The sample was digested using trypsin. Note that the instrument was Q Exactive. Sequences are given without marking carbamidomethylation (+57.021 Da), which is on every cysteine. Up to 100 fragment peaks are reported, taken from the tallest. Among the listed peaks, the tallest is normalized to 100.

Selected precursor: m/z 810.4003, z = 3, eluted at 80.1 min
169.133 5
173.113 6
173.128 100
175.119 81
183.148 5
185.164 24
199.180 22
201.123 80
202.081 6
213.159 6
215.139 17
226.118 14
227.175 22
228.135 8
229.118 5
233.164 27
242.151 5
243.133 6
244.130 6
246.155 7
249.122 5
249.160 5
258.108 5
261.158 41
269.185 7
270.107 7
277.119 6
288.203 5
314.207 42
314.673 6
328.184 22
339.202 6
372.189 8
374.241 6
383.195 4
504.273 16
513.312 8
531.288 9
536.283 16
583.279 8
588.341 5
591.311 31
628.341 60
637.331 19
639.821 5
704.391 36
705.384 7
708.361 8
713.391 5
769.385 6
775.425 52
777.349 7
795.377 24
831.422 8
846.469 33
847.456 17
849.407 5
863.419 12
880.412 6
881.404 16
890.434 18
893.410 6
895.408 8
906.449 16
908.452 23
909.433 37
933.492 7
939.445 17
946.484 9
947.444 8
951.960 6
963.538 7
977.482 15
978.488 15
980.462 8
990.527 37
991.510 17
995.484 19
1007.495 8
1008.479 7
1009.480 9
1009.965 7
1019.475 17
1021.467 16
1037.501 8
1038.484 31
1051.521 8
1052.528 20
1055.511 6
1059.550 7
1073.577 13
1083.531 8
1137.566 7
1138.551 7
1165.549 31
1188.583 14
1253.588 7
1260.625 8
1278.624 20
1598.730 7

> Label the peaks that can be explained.
261.16 is y2 +NK | 536.28 is y4 +FQ | 637.33 is y5 +T | 708.36 is y6 +A | 909.43 is y8 +NS | 1038.48 is y9 +E | 795.38 is b8 | 908.45 is b9 +I | 1037.50 is b10 +E | 1165.55 is b11 +Q | 583.28 is b11²⁺ | 1278.62 is b12 +L | 639.82 is b12²⁺ | 947.44 is b18²⁺ | 244.13 is y2-NH3 | 372.19 is y3-NH3 | 1021.47 is y9-NH3 | 991.51 is y17-H2O²⁺ | 777.35 is b8-H2O | 890.43 is b9-H2O | 1019.48 is b10-H2O | 1260.63 is b12-H2O

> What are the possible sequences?
EGVSGDHLIEQLIENSATFQNK
Estimated confidence: very high

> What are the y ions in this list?
y2, y4, y5, y6, y8 and y9.

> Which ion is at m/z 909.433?
mz=909.433; ion=y8; description=the last 8 residues (NSATFQNK), charge 1+